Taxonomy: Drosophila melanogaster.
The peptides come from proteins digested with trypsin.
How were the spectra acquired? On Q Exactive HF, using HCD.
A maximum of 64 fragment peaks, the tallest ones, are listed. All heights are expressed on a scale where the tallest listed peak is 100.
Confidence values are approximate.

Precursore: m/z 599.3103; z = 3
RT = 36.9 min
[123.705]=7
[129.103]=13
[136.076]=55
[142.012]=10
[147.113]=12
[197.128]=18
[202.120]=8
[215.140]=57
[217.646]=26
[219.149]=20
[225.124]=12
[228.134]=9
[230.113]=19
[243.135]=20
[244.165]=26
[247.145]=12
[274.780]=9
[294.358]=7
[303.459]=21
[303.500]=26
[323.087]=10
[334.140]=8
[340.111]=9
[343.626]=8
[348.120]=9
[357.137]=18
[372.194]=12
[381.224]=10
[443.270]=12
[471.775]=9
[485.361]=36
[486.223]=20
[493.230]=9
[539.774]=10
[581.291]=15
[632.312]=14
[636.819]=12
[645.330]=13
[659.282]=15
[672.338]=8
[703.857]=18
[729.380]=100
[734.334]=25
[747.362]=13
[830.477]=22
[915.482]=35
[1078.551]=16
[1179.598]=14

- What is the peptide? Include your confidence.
  1. ELFVQTYSVPNHHPK (99%)

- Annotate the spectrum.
  129.103: y1-H2O+, 136.076: Imm-Y, 147.113: y1+, 197.128: int. VP, 202.120: int. QT-CO, 215.140: a2+, 219.149: int. FV-CO, 225.124: b2-H2O+, 228.134: int. VQ, 230.113: int. QT, 243.135: b2+, 244.165: y2+, 247.145: int. FV, 372.194: b3-H2O+, 381.224: y3+, 486.223: int. PNHH, 539.774: y9++, 581.291: y10-H2O++, 645.330: y11-H2O++, 703.857: y12++, 729.380: y6+, 915.482: y8+, 1078.551: y9+, 1179.598: y10+

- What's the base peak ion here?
  What appears at m/z 729.380 is y6+, namely the last 6 residues (PNHHPK), charge 1+.

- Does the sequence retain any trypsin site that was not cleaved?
  Zero.

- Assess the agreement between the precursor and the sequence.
  The mass error is +2.1 ppm, as the calculated m/z is 599.3090.